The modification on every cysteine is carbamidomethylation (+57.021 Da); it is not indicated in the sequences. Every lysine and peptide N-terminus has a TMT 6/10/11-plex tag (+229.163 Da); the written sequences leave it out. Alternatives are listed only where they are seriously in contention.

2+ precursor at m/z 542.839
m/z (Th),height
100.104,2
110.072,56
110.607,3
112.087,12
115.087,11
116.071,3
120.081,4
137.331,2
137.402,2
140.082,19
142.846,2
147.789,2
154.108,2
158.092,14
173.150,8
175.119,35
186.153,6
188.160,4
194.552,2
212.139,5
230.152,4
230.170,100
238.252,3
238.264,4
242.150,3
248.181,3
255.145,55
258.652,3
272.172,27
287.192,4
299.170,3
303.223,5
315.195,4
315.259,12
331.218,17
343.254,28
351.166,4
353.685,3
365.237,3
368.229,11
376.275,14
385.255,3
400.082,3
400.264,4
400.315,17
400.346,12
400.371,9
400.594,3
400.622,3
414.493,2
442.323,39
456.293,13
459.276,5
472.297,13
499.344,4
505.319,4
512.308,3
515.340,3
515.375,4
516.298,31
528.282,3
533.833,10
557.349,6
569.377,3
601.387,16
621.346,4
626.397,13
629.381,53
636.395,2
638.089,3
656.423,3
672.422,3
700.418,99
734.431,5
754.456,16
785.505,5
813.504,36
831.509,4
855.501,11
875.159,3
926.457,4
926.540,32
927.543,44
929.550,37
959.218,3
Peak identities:
112.087  Imm-R-NH3
158.092  y1-NH3
175.119  y1
230.170  whole tag
242.150  internal GLA
255.145  y2-NH3
272.172  y2
299.170  internal QGL
303.223  a1
331.218  b1
368.229  y3-NH3
385.255  y3
456.293  y4
459.276  b2
516.298  b3
533.833  prec-H2O^2
569.377  y5
601.387  a4
626.397  y6
629.381  b4
672.422  a5
700.418  b5
754.456  y7
785.505  a6
813.504  b6
Likeliest peptide: TQGLALPR 99%
Modified residues: only the fixed ones
Cleavages seen: 7 of 7
Order not shown by the fragments: none

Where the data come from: The sample was taken from Rattus norvegicus. Protease: trypsin. Mass spectrometer Q Exactive, fragmentation HCD.